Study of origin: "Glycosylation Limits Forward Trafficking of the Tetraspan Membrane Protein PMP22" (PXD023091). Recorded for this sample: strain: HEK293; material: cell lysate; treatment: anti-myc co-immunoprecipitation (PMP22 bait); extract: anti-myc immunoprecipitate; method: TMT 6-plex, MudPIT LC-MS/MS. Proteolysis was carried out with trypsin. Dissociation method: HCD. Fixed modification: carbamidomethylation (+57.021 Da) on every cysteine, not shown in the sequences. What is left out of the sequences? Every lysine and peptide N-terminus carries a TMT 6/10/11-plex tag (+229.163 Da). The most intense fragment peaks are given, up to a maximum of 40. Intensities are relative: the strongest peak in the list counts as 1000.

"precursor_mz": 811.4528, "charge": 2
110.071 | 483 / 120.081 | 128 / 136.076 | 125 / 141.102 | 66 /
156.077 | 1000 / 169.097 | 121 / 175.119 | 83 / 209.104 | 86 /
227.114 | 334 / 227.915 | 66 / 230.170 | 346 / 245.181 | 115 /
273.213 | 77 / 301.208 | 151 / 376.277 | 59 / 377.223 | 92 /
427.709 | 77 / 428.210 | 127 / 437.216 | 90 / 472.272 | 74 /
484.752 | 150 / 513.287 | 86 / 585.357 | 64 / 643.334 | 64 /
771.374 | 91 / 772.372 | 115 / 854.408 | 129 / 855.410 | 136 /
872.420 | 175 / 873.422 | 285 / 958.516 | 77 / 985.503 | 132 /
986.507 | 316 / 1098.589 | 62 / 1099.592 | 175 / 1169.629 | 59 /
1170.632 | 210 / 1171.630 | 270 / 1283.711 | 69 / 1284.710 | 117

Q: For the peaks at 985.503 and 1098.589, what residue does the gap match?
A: A residue mass of 113.084, that of leucine or isoleucine (L/I), matches the observed gap of 113.086.

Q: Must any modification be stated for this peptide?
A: None.

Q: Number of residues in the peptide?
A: The peptide has 13 residues.

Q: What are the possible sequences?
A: APDEETLIALLAH (prob. 0.99)

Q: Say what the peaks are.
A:
* 110.071 = imm. H
* 156.077 = y1
* 209.104 = y2-H2O
* 227.114 = y2
* 230.170 = cleaved tag
* 273.213 = a1
* 301.208 = b1
* 513.287 = b3
* 771.374 = b5
* 854.408 = b6-H2O
* 855.410 = b6-H2O isotope
* 872.420 = b6
* 985.503 = b7
* 1098.589 = b8
* 1169.629 = b9

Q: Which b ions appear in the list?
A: b1, b3, b5, b6, b7, b8 and b9.

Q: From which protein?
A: Peptidyl-tRNA hydrolase 2, mitochondrial (PTRH2, Q9Y3E5), residues 120 to 132.

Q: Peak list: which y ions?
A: y1 and y2.

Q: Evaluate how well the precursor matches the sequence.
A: The m/z calculates to 811.4536, so the error is -0.9 ppm.